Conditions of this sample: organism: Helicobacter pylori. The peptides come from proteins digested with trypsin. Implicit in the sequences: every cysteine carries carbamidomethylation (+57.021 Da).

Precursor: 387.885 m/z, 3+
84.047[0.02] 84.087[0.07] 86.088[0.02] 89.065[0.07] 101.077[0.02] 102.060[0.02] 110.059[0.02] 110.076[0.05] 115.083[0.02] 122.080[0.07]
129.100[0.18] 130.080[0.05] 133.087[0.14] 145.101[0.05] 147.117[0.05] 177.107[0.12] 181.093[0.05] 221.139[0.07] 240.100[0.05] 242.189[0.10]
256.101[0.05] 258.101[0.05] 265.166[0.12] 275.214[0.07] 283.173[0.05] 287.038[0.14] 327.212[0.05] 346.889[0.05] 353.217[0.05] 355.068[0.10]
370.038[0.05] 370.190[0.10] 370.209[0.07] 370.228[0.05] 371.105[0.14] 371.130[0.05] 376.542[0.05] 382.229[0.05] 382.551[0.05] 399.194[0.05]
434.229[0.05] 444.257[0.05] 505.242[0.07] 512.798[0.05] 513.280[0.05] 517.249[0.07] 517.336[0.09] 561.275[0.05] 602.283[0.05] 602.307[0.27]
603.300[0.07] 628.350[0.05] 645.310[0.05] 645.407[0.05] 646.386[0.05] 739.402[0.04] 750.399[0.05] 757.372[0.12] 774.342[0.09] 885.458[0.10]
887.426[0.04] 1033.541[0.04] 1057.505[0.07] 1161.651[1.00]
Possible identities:
1. HHLEQELKK (very high)
PTMs: none
Elemental formula: C51H84N16O15
Calculated mass: 1160.6302 Da
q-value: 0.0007
Peak identities:
y1 147.12
y2 275.21
y4 517.34
y5 645.41
y7++ 444.26
y8++ 512.80
b4 517.25
b5 645.31
b6 774.34
b7 887.43
y1-H2O 129.10
y5-NH3 628.35
b3-H2O 370.19
a1 110.08
prec 1161.65
Imm-E-H2O 84.05